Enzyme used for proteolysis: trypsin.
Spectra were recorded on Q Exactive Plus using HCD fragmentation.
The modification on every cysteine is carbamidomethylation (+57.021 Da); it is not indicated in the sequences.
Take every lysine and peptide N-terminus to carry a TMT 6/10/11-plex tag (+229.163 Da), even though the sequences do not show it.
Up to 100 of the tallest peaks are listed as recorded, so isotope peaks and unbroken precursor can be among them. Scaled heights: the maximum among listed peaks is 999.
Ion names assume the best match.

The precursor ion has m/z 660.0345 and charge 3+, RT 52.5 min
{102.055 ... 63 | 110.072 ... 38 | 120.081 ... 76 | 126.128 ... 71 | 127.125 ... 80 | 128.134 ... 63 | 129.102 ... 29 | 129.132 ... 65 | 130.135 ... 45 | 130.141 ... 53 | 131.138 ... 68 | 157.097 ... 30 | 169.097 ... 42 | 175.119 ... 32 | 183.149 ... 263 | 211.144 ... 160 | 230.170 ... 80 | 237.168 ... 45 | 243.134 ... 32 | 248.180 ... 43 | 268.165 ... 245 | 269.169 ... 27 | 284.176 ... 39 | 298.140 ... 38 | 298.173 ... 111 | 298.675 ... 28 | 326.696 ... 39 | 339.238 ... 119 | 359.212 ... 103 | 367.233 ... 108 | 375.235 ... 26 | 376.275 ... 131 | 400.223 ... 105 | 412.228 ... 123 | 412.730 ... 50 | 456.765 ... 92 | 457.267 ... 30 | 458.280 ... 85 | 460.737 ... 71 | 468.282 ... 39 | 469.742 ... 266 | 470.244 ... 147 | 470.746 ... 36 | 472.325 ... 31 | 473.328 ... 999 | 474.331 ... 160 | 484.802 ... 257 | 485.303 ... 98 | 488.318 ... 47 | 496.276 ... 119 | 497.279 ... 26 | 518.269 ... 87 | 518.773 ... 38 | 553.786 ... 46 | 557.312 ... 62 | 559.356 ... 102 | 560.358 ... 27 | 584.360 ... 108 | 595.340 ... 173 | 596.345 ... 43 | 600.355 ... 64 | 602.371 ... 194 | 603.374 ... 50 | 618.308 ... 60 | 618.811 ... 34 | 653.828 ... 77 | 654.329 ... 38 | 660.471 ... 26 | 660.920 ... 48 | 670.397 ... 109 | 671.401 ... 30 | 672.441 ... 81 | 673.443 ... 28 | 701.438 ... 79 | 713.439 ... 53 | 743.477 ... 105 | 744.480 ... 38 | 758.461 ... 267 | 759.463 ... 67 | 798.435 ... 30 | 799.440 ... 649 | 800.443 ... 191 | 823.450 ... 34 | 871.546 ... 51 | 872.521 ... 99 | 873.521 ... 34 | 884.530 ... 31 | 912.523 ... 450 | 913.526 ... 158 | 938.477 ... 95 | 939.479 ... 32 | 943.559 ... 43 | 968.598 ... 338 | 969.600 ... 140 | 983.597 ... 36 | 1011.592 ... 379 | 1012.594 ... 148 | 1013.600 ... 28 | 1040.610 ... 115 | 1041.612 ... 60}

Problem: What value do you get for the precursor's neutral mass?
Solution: Result 1977.082 Da; calc: (m/z − 1.00728) × 3.

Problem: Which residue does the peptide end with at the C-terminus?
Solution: It is arginine (R).

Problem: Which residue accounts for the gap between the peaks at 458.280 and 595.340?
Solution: The gap equals 137.060 and corresponds to histidine (H), which has a residue mass of 137.059.

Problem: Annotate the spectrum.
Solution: 102.055 E immonium, 110.072 H immonium, 126.128 tag reporter, 127.125 tag reporter, 128.134 tag reporter, 129.132 tag reporter, 130.135 tag reporter, 130.141 tag reporter, 131.138 tag reporter, 175.119 y1, 230.170 whole tag, 298.140 int PAE, 298.173 b3^2, 298.675 b3^2 13C, 375.235 y3, 412.228 b5^2, 412.730 b5^2 13C, 458.280 b2, 460.737 b6-18^2, 469.742 b6^2, 470.244 b6^2 13C, 470.746 b6^2 13C2, 488.318 y4, 518.269 b7^2, 518.773 b7^2 13C, 553.786 b8^2, 559.356 y5, 560.358 y5 13C, 595.340 b3, 596.345 b3 13C, 618.308 b9^2, 618.811 b9^2 13C, 653.828 b10^2, 654.329 b10^2 13C, 672.441 y6, 673.443 y6 13C, 743.477 y7, 744.480 y7 13C, 823.450 b5, 872.521 y8, 873.521 y8 13C, 938.477 b6, 939.479 b6 13C, 943.559 y9, 1040.610 y10, 1041.612 y10 13C

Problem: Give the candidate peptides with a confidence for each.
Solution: IDHIDDPAEALALLSR - 0.99
Likely interfering peptide: EPTLEIVPLGVEPK, charge 3, m/z 660.40; its peaks: 376.275 y1, 473.328 y2, 557.312 b3, 602.371 y3, 670.397 b4, 701.438 y4, 758.461 y5, 799.440 b5, 871.546 y6, 912.523 b6, 968.598 y7, 1011.592 b7